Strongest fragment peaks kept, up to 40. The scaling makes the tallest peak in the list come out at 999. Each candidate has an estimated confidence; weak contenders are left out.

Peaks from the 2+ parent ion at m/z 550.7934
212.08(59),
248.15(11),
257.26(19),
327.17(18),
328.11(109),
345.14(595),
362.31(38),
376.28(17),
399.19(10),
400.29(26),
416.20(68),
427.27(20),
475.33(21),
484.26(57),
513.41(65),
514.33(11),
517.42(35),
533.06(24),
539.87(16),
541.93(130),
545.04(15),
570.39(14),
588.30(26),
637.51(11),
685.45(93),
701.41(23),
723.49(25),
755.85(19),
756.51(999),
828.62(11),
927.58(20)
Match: [TMT6plex]-GLLGDAPND
Confidence: near certain, 99%
PTMs: a TMT 6/10/11-plex tag on the N-terminus | Monoisotopic mass: 1099.5712 Da | Precursor mass error: +0.9 ppm | Share of listed intensity explained: 83% | Bonds covered: 5 of 8 | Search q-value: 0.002 | Neutral mass: 1099.572 Da | Order not fixed by the main ion series: G1-L2, G4-D5, N8-D9
Ion assignments: {"y(2)": 248.15, "y(3)": 345.14, "y(4)": 416.20, "y(6)": 588.30, "y(7)": 701.41, "b(2)": 400.29, "b(3)": 513.41, "b(5)": 685.45, "b(6)": 756.51, "y(3)-NH3": 328.11, "prec-H2O²⁺": 541.93, "b(3) M+1": 514.33}

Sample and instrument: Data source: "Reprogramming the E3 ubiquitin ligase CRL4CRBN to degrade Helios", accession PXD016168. organism=Homo sapiens. Protein digestion was performed with trypsin. The mass spectrometer used was Orbitrap Fusion Lumos, with CID as the fragmentation method. Fragment tolerance: 0.5 m/z.